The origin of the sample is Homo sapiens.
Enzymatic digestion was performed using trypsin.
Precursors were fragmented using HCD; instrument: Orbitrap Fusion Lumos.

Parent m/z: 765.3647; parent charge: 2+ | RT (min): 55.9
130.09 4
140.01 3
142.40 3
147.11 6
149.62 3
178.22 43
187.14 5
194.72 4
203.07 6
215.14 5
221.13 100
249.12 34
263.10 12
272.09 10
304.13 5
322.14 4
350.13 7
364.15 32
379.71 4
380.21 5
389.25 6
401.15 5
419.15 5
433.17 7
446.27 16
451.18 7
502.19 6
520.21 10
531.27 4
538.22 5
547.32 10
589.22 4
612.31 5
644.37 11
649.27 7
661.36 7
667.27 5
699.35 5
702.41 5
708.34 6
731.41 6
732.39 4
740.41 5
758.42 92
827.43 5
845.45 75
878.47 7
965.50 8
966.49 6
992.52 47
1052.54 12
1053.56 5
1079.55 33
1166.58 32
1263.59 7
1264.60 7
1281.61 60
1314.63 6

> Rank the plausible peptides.
TFDSSFSPNTGK(+114.04)K
Confidence in the match: 99%

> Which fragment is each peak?
147.11 = y_1, 389.25 = y_2, 446.27 = y_3, 547.32 = y_4, 661.36 = y_5, 758.42 = y_6, 379.71 = y_6(2+), 845.45 = y_7, 992.52 = y_8, 1079.55 = y_9, 1166.58 = y_10, 1281.61 = y_11, 249.12 = b_2, 364.15 = b_3, 451.18 = b_4, 538.22 = b_5, 130.09 = y_1-17, 740.41 = y_6-18, 827.43 = y_7-18, 531.27 = y_9-18(2+), 1263.59 = y_11-18, 433.17 = b_4-18, 520.21 = b_5-18, 667.27 = b_6-18, 221.13 = a_2, 203.07 = int(DS), 263.10 = int(FD), 304.13 = int(SSF-18), 322.14 = int(SSF), 350.13 = int(FDS), 1264.60 = y_11-18 13C